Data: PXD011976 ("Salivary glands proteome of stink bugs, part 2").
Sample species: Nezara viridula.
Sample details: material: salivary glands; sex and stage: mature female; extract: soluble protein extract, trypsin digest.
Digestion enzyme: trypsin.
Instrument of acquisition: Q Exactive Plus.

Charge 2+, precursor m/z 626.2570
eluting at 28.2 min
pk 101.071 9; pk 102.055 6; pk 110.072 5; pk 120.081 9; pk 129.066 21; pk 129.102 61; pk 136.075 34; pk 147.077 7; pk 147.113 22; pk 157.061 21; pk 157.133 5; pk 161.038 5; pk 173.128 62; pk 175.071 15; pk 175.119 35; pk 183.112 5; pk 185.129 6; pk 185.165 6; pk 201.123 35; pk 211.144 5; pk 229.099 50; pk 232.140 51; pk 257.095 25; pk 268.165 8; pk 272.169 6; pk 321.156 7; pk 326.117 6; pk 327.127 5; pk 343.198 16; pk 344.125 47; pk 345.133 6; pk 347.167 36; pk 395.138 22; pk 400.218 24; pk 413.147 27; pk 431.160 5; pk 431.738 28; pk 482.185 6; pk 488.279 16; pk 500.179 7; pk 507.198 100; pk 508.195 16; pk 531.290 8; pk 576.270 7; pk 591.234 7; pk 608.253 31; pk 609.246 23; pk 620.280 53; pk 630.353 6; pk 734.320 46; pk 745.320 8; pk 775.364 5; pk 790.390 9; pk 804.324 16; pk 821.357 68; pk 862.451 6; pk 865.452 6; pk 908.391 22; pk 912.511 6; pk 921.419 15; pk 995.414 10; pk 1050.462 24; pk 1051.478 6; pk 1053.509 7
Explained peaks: 175.119 [y1 +R]; 232.140 [y2 +G]; 347.167 [y3 +D]; 507.198 [y4 +C[+57.0215]]; 620.280 [y5 +L]; 734.320 [y6 +N]; 821.357 [y7 +S]; 908.391 [y8 +S]; 995.414 [y9 +S]; 257.095 [b2 +C[+39.9949]I]; 344.125 [b3 +S]; 431.160 [b4 +S]; 745.320 [b7 +SNL]; 804.324 [y7-NH3]; 326.117 [b3-H2O]; 413.147 [b4-H2O]; 500.179 [b5-H2O]; 229.099 [a2]; 147.077 [int SS-CO]; 157.061 [int SS-H2O]; 173.128 [int IS-CO]; 175.071 [int SS]; 183.112 [int IS-H2O]; 201.123 [int IS]
Possible sequences:
#1 C[+39.9949]ISSSNLC[+57.0215]DGR: likely